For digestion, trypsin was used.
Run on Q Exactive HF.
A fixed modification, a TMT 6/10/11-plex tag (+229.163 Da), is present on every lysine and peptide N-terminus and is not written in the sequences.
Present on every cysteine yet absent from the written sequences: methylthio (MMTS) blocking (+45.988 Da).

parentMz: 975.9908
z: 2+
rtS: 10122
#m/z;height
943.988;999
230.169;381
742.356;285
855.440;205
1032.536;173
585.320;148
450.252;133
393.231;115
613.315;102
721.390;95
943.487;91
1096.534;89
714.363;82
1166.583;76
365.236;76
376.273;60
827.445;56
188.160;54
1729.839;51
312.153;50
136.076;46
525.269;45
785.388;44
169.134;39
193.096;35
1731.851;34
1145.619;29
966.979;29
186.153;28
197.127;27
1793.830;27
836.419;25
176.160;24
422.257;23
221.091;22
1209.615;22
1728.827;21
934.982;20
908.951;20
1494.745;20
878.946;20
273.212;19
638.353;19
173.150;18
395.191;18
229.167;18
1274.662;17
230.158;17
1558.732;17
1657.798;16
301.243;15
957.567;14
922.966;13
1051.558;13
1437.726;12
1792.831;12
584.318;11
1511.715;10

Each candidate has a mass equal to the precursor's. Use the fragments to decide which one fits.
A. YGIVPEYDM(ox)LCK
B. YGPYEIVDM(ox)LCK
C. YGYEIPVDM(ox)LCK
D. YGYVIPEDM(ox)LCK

Which one? C, YGYEIPVDM(ox)LCK. b and y ions that find a matching peak: 9 for A, 9 for B, 14 for C and 10 for D.

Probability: 99%
Interpreted peaks: 136.076: Y immonium, 230.169: whole tag, 312.153: internal-PVD, 365.236: a1, 376.273: y1, 393.231: b1, 422.257: a2, 450.252: b2, 525.269: y2, 585.320: a3, 613.315: b3, 638.353: y3, 714.363: a4, 721.390: y4-CH4SO, 742.356: b4, 785.388: y4, 827.445: a5, 836.419: y5-CH4SO, 855.440: b5, 943.988: parent-CH4SO++, 966.979: parent-H2O++, 1032.536: y7-CH4SO, 1051.558: b7, 1096.534: y7, 1145.619: y8-CH4SO, 1166.583: b8, 1209.615: y8, 1274.662: y9-CH4SO, 1437.726: y10-CH4SO, 1494.745: y11-CH4SO, 1558.732: y11